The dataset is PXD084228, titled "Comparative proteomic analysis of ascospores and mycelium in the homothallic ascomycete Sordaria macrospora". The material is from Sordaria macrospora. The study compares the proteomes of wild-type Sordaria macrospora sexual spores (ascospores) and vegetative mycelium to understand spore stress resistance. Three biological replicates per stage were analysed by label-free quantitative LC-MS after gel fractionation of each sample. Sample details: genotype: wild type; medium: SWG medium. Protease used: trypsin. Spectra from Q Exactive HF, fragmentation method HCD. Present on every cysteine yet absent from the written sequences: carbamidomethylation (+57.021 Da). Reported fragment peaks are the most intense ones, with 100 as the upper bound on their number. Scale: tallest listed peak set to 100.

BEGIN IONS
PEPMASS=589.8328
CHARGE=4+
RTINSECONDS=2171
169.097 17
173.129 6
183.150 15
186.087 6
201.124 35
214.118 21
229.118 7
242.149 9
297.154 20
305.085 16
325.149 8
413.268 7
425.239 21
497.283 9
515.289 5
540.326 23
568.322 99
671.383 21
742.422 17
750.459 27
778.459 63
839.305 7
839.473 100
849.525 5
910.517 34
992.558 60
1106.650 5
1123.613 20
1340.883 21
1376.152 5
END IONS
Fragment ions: y4 at 515.289 | y6 +GV at 671.383 | y7 +A at 742.422 | y8 +P at 839.473 | y9 +A at 910.517 | y12 +GGV at 1123.613 | b5 at 497.283 | b6 +A at 568.322 | b8 +PL at 778.459 | b10 +VD at 992.558 | a6 at 540.326 | a8 at 750.459 | int AP at 169.097 | int QG at 186.087 | int DI-28 at 201.124 | int GGV at 214.118 | int DI at 229.118 | int IQ at 242.149 | int APAG at 297.154 | int PLVD at 425.239
Sequences that fit:
- RPSVGAPLVDIQGGVAPAGVS[Formyl]RPK: 35%